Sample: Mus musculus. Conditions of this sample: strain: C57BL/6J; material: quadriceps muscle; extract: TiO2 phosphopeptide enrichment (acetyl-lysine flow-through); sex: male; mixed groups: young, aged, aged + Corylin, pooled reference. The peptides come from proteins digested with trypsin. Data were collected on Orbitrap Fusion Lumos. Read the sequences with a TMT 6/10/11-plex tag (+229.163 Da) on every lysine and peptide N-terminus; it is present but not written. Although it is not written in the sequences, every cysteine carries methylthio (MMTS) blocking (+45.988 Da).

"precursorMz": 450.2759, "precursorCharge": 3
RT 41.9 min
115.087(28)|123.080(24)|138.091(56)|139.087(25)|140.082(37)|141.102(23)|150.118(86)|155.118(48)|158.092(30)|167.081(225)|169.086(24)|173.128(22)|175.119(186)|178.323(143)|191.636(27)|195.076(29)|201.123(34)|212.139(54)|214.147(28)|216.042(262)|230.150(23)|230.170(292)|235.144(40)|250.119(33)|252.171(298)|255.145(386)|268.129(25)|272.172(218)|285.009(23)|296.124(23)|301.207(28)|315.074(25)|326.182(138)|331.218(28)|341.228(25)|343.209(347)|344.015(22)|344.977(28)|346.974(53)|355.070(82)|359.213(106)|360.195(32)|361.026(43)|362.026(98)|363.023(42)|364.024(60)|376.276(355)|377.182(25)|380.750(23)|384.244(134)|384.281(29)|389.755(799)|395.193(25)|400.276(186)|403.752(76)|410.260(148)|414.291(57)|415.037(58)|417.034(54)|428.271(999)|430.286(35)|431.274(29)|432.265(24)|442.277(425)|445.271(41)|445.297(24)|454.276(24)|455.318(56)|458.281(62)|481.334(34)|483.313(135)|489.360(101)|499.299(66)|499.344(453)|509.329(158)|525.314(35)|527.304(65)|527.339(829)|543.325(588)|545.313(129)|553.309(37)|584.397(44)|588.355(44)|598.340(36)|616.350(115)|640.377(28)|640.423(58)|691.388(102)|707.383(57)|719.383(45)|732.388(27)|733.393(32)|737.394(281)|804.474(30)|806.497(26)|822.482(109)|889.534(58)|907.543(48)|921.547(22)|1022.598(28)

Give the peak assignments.
175.119 (y1 +R); 272.172 (y2 +P); 343.209 (y3 +A); 442.277 (y4 +V); 543.325 (y5 +T); 640.377 (y6 +P); 822.482 (y8 +IS(-h2o)); 921.547 (y9 +V); 1022.598 (y10 +T); 428.271 (b2 +PT); 527.339 (b3 +V); 640.423 (b4 +I); 806.497 (b6 +S(-h2o)P); 907.543 (b7 +T); 158.092 (y1-NH3); 255.145 (y2-NH3); 326.182 (y3-NH3); 525.314 (y5-H2O); 691.388 (y7-H2O); 804.474 (y8-H2O); 410.260 (b2-H2O); 509.329 (b3-H2O); 889.534 (b7-H2O); 400.276 (a2); 499.344 (a3); 139.087 (int S(-h2o)P-CO); 167.081 (int S(-h2o)P); 173.128 (int TV-CO); 201.123 (int TV); 250.119 (int S(-h2o)PT-H2O); 268.129 (int S(-h2o)PT); 230.170 (intact tag)

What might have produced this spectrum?
PTVIS(-h2o)PTVAPR
Probability correct: 0.90

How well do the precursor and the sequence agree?
m/z calculated: 450.2765. Resulting error: -1.4 ppm.

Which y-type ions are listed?
y1, y2, y3, y4, y5, y6, y8, y9 and y10.

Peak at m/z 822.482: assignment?
The peak at m/z 822.482 comes from y8, that is, the last 8 residues (ISPTVAPR), charge 1+.